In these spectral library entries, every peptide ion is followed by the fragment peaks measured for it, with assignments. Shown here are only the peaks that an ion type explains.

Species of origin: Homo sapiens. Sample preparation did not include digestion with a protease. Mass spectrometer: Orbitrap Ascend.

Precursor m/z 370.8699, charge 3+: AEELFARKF
1021.548   17 y8-H2O
910.515   7 y7
892.503   24 y7-H2O
781.472   40 y6
668.388   100 y5
521.320   49 y4
503.309   10 y4-H2O
450.282   9 y3
201.087   7 b2
173.092   27 a2
120.081   45 immonium F
Probability: 0.99

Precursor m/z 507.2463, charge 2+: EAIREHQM
1013.483   100 parent
884.445   5 y7
864.434   59 b7
846.422   27 b7-H2O
836.438   11 a7
813.404   10 y6
796.379   2 y6-NH3
736.374   81 b6
718.364   24 b6-H2O
708.379   25 a6
700.318   7 y5
683.293   2 y5-NH3
599.315   8 b5
581.304   5 b5-H2O
571.320   3 a5
470.272   4 b4
415.174   2 y3
278.117   6 y2
261.091   12 y2-NH3
260.106   20 y2-H2O
201.087   2 b2
183.077   2 b2-H2O
173.092   5 a2
150.058   2 y1
110.071   3 immonium H
Probability: 0.99

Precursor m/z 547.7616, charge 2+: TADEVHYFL
993.472   15 y8
963.421   13 b8
922.432   91 y7
816.356   24 b7
653.290   19 b6
579.293   25 y4
481.205   56 internal DEVH
173.092   29 b2
145.097   100 a2
136.076   40 immonium Y
120.081   79 immonium F
Probability: 0.99

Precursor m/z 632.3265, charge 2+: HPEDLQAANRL
1263.647   100 parent
1132.549   14 b10
1126.587   72 y10
1029.533   23 y9
900.490   12 y8
844.390   1 b8-H2O
785.464   9 y7
672.379   7 y6
544.321   4 y5
473.284   2 y4
461.178   1 b4-H2O
346.152   7 b3-H2O
342.131   5 internal PED
235.119   17 b2
110.071   11 immonium H
Probability: 0.99